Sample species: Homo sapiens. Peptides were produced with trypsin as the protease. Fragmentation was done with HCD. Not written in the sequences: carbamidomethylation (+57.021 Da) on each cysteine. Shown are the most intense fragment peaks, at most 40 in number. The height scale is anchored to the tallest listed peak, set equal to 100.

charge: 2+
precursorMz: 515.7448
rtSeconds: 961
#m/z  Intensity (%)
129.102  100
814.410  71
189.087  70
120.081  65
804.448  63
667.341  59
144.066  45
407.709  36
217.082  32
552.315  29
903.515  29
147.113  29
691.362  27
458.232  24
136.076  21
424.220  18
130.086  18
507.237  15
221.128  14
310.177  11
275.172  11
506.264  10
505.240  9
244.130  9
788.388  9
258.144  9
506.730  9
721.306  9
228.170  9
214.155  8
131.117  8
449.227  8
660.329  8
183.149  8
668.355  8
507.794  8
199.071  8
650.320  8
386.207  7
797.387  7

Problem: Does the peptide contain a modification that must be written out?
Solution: No, there is none to report.

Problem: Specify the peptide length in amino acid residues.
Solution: The peptide has 8 residues.

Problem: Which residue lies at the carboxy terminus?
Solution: Lysine, symbol K.

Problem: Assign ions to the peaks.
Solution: 147.113 (y1 +K), 310.177 (y2 +Y), 424.220 (y3 +N), 552.315 (y4 +K), 667.341 (y5 +D), 814.410 (y6 +F), 407.709 (y6++), 458.232 (y7++ +T), 217.082 (b2 +DT), 129.102 (y1-H2O), 130.086 (y1-NH3), 650.320 (y5-NH3), 797.387 (y6-NH3), 449.227 (y7-H2O++), 199.071 (b2-H2O), 189.087 (a2), 507.237 (prec-NH3++), 244.130 (DK internal), 505.240 (FDKN internal), 120.081 (imm F), 136.076 (imm Y)

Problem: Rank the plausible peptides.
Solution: DTFDKNYK 99%

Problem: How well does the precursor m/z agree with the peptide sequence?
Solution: Error in ppm: -1.6 (calculated m/z 515.7456).

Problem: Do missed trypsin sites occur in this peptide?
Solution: 1 in total, after K5.